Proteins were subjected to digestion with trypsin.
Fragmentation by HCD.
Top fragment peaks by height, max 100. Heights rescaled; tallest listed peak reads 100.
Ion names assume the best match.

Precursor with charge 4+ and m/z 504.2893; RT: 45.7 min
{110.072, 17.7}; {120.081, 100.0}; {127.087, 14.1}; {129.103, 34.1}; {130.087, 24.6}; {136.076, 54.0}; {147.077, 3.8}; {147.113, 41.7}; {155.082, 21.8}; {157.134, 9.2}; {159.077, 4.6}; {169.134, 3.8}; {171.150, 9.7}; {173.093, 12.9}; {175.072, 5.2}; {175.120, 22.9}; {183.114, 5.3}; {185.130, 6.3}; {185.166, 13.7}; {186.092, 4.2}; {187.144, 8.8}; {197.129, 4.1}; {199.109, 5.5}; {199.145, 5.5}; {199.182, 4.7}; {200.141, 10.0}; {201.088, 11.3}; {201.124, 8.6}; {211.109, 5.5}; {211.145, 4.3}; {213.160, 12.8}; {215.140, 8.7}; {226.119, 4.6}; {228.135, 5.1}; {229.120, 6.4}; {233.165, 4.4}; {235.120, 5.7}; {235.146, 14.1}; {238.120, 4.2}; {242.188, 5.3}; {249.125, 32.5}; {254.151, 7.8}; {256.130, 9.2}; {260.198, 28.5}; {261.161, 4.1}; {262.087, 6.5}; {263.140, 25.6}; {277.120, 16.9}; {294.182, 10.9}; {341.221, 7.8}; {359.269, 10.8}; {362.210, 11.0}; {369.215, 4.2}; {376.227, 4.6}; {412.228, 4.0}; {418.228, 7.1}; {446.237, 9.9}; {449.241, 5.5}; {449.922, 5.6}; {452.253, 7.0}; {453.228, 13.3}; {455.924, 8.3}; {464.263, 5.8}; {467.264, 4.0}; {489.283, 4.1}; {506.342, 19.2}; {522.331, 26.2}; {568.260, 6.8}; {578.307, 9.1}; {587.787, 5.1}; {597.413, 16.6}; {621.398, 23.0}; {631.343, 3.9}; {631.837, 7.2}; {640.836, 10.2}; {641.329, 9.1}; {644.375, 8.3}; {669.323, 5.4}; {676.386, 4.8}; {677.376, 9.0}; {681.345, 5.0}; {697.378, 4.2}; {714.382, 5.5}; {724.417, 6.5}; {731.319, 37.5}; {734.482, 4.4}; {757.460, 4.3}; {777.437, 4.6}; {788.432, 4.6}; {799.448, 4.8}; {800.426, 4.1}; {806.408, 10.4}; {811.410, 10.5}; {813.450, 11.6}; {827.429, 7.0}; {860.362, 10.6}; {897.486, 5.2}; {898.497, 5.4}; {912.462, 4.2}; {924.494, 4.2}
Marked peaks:
y1 +K: 147.113
y2 +L: 260.198
y3 +V: 359.269
y4 +Y: 522.331
y5 +V: 621.398
y6 +I: 734.482
y12²⁺: 724.417
b2 +PG: 155.082
b3 +T: 256.130
b4 +I: 369.215
b9²⁺: 467.264
b12²⁺ +FEA: 640.836
b13²⁺ +I: 697.378
y1-H2O: 129.103
y1-NH3: 130.087
y2-H2O: 242.188
b3-H2O: 238.120
b5-H2O: 452.253
b12-H2O²⁺: 631.837
a2: 127.087
a3: 228.135
a4: 341.221
int. VYV: 362.210
int. IVY: 376.227
int. PHTK: 464.263
imm. H: 110.072
imm. F: 120.081
imm. Y: 136.076
Likeliest peptide: PGTITPHTKFEAIVYVLK - 0.50 or PGTITPHTKFEALVYVLK - 0.50
Observed mass: 2013.128 Da